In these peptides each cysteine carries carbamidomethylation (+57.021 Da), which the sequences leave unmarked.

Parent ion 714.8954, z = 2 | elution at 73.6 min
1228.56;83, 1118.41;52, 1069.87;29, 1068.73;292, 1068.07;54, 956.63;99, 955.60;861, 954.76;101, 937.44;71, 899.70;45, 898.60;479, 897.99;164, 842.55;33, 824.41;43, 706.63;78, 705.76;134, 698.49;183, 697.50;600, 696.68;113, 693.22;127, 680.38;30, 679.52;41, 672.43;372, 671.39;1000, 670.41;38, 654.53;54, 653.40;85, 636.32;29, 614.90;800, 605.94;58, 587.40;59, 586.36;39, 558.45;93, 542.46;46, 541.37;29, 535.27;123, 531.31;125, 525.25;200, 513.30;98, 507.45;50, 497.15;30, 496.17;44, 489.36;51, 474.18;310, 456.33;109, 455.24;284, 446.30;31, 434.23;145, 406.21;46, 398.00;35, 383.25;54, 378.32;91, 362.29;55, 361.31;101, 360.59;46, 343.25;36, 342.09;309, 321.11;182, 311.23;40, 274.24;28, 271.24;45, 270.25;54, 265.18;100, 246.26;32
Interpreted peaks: y3 at 311.23, y5 at 587.40, y8 at 898.60, y9 at 955.60, y10 at 1068.73, y11^2 at 614.90, y12^2 at 671.39, b3 at 361.31, b5 at 531.31, b8 at 842.55, b5-18 at 513.30, b8-18 at 824.41, a4 at 446.30, y4 or b4 at 474.18, precursor-18^2 at 705.76, y8 iso1 at 899.70, y9 iso1 at 956.63, y10 iso1 at 1069.87
Candidate: SLCLGPTLIYSAK(+6)
Certainty: firm, 99%
Modified residues: a heavy SILAC label on K13
Monoisotopic mass: 1427.7790 Da
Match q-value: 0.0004
Source protein: Succinate dehydrogenase cytochrome b560 subunit, mitochondrial (Sdhc, Q9CZB0)
Taxon: Mus musculus
Observed mass: 1427.776 Da
Order taken from the database: P6-L8, I9-Y10, S11-K13

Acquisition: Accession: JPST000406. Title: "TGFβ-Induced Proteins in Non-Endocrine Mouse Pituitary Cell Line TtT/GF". Species: Mus musculus. The enzyme used for digestion was trypsin. Acquired on LTQ Orbitrap. Fragment masses are of low resolution, good to about 0.5 m/z.